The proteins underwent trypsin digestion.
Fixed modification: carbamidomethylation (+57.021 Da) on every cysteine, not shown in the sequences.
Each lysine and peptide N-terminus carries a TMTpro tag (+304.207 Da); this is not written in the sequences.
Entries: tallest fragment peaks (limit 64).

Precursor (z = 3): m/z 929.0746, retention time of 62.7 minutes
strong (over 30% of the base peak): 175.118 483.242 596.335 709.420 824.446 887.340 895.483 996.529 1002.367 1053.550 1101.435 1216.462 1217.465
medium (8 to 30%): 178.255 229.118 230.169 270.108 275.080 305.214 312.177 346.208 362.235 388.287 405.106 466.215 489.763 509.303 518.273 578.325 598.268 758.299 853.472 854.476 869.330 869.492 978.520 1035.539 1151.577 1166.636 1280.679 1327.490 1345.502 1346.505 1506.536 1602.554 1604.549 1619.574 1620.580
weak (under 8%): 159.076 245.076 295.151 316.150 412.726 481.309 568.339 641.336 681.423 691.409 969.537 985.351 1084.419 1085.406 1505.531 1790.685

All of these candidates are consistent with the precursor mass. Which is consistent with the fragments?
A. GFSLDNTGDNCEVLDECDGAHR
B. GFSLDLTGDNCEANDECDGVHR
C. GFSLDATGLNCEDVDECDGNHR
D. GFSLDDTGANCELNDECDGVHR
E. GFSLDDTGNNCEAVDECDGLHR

Select C (GFSLDATGLNCEDVDECDGNHR).

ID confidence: high, 99%
Interpreted peaks:
* 175.12 = y1
* 312.18 = y2
* 483.24 = y4
* 598.27 = y5
* 758.30 = y6
* 887.34 = y7
* 1002.37 = y8
* 1101.44 = y9
* 1216.46 = y10
* 1345.50 = y11
* 1505.53 = y12
* 1619.57 = y13
* 362.24 = b1
* 509.30 = b2
* 596.34 = b3
* 709.42 = b4
* 824.45 = b5
* 895.48 = b6
* 996.53 = b7
* 1053.55 = b8
* 1166.64 = b9
* 1280.68 = b10
* 295.15 = y2-NH3
* 466.22 = y4-NH3
* 869.33 = y7-H2O
* 1327.49 = y11-H2O
* 1602.55 = y13-NH3
* 578.33 = b3-H2O
* 691.41 = b4-H2O
* 978.52 = b7-H2O
* 1035.54 = b8-H2O
* 481.31 = a2
* 568.34 = a3
* 681.42 = a4
* 159.08 = int. TG
* 229.12 = int. LD
* 245.08 = int. ED
* 275.08 = int. NC
* 316.15 = int. SLD
* 405.11 = int. CED
* 305.21 = tag ion
* 1217.47 = y10+i
* 1346.51 = y11+i